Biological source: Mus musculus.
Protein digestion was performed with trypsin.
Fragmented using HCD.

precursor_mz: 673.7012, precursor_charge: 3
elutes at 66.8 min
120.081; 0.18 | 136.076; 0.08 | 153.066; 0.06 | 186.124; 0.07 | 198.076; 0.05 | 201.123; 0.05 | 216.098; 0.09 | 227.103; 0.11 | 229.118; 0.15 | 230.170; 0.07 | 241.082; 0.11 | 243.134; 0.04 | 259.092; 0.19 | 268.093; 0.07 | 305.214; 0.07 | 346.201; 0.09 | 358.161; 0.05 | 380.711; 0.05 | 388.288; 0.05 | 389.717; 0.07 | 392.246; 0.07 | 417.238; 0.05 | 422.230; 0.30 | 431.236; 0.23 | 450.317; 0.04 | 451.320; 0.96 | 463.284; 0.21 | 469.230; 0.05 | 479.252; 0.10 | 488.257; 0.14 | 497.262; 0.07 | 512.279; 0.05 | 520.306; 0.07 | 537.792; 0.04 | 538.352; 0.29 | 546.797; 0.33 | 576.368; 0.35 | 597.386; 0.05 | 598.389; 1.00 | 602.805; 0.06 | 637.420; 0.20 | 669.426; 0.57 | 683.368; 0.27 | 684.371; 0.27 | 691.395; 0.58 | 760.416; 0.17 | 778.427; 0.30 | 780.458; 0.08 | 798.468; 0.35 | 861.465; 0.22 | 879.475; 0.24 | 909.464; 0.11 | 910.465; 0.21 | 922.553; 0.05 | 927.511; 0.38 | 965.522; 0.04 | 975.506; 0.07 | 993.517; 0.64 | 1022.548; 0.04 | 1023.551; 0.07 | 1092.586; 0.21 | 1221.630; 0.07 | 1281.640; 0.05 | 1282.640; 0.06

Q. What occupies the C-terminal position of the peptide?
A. Lysine (K).

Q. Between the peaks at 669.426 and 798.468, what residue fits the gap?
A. The match is glutamate (E): gap 129.042, residue mass 129.043.

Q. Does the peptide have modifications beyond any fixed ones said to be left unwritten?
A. Yes, modified as follows: a TMTpro tag on the N-terminus and a TMTpro tag on K13.

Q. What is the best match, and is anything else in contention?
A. [TMTpro]-SALDSTNVEEAFK[TMTpro]
Reliability: high

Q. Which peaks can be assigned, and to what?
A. 120.081 is immonium F, 201.123 is internal LD-CO, 216.098 is internal TN, 229.118 is internal LD, 241.082 is internal EE-H2O, 259.092 is internal EE, 305.214 is whole tag, 358.161 is internal VEE, 392.246 is b1, 451.320 is y1, 463.284 is b2, 576.368 is b3, 598.389 is y2, 669.426 is y3, 691.395 is b4, 760.416 is b5-H2O, 778.427 is b5, 780.458 is y4-H2O, 798.468 is y4, 861.465 is b6-H2O, 879.475 is b6, 927.511 is y5, 965.522 is a7, 975.506 is b7-H2O, 993.517 is b7, 1092.586 is b8, 1221.630 is b9